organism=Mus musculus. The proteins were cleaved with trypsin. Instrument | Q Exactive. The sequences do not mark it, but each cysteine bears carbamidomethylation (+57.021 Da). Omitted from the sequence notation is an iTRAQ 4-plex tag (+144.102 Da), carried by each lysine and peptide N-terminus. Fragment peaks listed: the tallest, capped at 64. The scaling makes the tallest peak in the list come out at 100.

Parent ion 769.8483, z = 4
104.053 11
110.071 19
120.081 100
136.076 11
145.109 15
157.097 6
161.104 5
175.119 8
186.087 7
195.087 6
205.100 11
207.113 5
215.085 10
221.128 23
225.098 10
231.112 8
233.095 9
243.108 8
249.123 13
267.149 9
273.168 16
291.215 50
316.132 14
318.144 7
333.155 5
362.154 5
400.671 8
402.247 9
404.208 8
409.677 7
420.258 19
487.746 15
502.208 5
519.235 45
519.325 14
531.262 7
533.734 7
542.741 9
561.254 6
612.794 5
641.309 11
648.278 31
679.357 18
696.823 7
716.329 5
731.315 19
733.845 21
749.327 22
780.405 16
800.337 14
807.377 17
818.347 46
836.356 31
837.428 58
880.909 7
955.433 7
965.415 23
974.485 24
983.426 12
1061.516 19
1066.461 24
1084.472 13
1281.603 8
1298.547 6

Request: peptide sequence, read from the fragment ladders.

In neutral form, the 4+ precursor at m/z 769.8483 has a mass of 3075.364 Da.

y fragments, read from the C-terminus, starting with one water and one proton (19.018):
y1 291.215: +272.197 = K(+144.10)
y2 420.258: +129.043 = E
y3 519.325: +99.067 = V
y4 679.357: +160.032 = C(+57.02)
y5 780.405: +101.048 = T
y6 837.428: +57.023 = G
y7 974.485: +137.057 = H
y8 1061.516: +87.031 = S
y10 1281.603: +220.087 = possibly G + Y
End of the y ladder to MH+: 1794.77 = an unread stretch

We read the b series from the N-terminus, starting from a proton (1.007):
b1 273.168: +272.161 = Q with the terminal +144.10
b2 404.208: +131.040 = M
b3 519.235: +115.027 = D
b4 648.278: +129.043 = E
b5 749.327: +101.049 = T
b6 836.356: +87.029 = S
b7 983.426: +147.070 = F
b8 1084.472: +101.046 = T

Joining the ladders at b 1084.472 and y 1281.603: 711.30 = an unread stretch

So far the sequence reads QMDETSFT{711.30}{220.087}SHGTCVEK, with masses in place of the unread parts.

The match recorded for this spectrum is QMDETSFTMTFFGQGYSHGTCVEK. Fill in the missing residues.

The gap of 711.30 is MTFFGQ, calculated 711.305.
The gap of 220.087 is GY, calculated 220.085.
Its calculated mass is 3075.366 Da, and the precursor gives 3075.364.

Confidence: very high
Assigned peaks: 291.215 -> y1, 420.258 -> y2, 519.325 -> y3, 679.357 -> y4, 780.405 -> y5, 837.428 -> y6, 974.485 -> y7, 487.746 -> y7^2, 1061.516 -> y8, 531.262 -> y8^2, 612.794 -> y9^2, 1281.603 -> y10, 641.309 -> y10^2, 733.845 -> y12^2, 807.377 -> y13^2, 880.909 -> y14^2, 273.168 -> b1, 404.208 -> b2, 519.235 -> b3, 648.278 -> b4, 749.327 -> b5, 836.356 -> b6, 983.426 -> b7, 1084.472 -> b8, 402.247 -> y2-H2O, 696.823 -> y11-NH3^2, 502.208 -> b3-NH3, 731.315 -> b5-H2O, 818.347 -> b6-H2O, 965.415 -> b7-H2O, 1066.461 -> b8-H2O, 1298.547 -> b10-H2O, 955.433 -> a7, 186.087 -> int(GQ), 195.087 -> int(HG), 205.100 -> int(TM-CO), 215.085 -> int(TM-H2O), 221.128 -> int(FT-CO), 225.098 -> int(SH), 231.112 -> int(FT-H2O), 233.095 -> int(TM), 243.108 -> int(GQG), 249.123 -> int(FT), 333.155 -> int(FGQ), 104.053 -> imm M, 110.071 -> imm H, 120.081 -> imm F, 136.076 -> imm Y, 145.109 -> cleaved tag